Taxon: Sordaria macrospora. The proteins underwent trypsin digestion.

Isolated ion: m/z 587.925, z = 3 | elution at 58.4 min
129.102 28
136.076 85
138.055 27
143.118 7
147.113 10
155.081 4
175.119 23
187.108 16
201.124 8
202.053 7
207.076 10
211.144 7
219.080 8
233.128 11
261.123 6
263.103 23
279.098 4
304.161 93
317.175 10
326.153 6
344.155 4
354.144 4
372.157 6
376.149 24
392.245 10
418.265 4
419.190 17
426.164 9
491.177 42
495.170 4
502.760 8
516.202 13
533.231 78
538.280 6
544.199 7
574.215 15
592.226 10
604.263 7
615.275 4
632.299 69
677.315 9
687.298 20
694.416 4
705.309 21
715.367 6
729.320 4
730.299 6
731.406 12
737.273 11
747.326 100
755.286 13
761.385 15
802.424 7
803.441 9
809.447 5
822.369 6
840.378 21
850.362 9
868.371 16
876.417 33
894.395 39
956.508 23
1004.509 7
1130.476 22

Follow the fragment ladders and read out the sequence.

Given a precursor m/z of 587.925 and a charge of 3+, the neutral mass equals 1760.753 Da.

The y series is read from the C-terminus and starts from water plus a proton (19.018):
y1 175.119: +156.101 = R
y2 304.161: +129.042 = E
y3 419.190: +115.029 = D
y4 533.231: +114.041 = N
y5 632.299: +99.068 = V
y6 747.326: +115.027 = D
y7 894.395: +147.069 = F
The last y ion falls 867.37 short of MH+, which corresponds to a gap of unknown composition

In the b series, reading runs from the N-terminus and begins at a proton (1.007):
b2 211.144: +210.137 = tentatively L/I + P, order unknown
b(n) 604.263: +393.119 = a gap of unknown composition
b(n) 705.309: +101.046 = T
b(n) 868.371: +163.062 = Y
b(n) 1130.476: +262.105 = tentatively D + F, order unknown

Partial sequence: (210.137 Da)(393.119 Da)TYFDVNDER.

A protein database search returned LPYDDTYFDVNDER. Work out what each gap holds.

LP weighs 210.137, for the gap of 210.137.
YDD weighs 393.117, for the gap of 393.119.
Its calculated mass is 1760.753 Da, and the precursor gives 1760.753.

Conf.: confident, 99%
Assigned peaks: imm Y at 136.076, y1 at 175.119, b2 at 211.144, int PY-CO at 233.128, int PY at 261.123, int FD at 263.103, int YD at 279.098, y2 at 304.161, int PYD at 376.149, y3 at 419.190, int YFD at 426.164, int PYDD at 491.177, int YDDT at 495.170, y4-NH3 at 516.202, y4 at 533.231, int PYDDT at 592.226, b5 at 604.263, y5-NH3 at 615.275, y5 at 632.299, a6 at 677.315, b6-H2O at 687.298, b6 at 705.309, y6-H2O at 729.320, y6-NH3 at 730.299, y6 at 747.326, int PYDDTY at 755.286, a7 at 840.378, b7-H2O at 850.362, b7 at 868.371, y7 at 894.395, b9 at 1130.476